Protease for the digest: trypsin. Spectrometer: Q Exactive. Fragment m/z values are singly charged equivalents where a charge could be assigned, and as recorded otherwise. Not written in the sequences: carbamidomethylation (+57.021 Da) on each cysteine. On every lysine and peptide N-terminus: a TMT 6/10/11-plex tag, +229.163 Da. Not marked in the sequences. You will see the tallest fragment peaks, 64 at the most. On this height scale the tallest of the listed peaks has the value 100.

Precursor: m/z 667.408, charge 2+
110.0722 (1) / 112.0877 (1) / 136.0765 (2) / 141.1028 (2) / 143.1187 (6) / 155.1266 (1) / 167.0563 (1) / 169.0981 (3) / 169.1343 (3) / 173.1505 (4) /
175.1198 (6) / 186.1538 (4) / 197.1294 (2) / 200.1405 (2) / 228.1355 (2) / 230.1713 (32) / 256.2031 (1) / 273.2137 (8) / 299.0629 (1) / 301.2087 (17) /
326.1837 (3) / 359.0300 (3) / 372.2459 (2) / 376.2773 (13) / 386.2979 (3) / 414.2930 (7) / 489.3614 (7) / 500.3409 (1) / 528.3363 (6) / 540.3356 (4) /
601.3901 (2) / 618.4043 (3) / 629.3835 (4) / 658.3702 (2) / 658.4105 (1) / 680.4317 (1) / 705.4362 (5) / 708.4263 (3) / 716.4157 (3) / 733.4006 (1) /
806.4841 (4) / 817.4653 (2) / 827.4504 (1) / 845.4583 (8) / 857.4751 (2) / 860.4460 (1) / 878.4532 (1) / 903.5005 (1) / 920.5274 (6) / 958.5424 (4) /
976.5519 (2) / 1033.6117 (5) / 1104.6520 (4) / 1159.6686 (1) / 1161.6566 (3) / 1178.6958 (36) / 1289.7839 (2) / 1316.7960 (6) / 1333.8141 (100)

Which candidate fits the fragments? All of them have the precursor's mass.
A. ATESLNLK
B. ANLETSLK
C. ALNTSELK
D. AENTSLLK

C; ALNTSELK. Matching b and y ions: 6 for A, 8 for B, 14 for C and 6 for D.

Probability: 0.99
Fragment annotation: whole tag 230.1713, a1 273.2137, b1 301.2087, y1 376.2773, a2 386.2979, b2 414.2930, y2 489.3614, a3 500.3409, b3 528.3363, a4 601.3901, y3 618.4043, b4 629.3835, p-H2O++ 658.4105, y4 705.4362, b5 716.4157, y5 806.4841, a6 817.4653, b6-H2O 827.4504, b6 845.4583, y6-NH3 903.5005, y6 920.5274, b7 958.5424, y7 1033.6117, p 1333.8141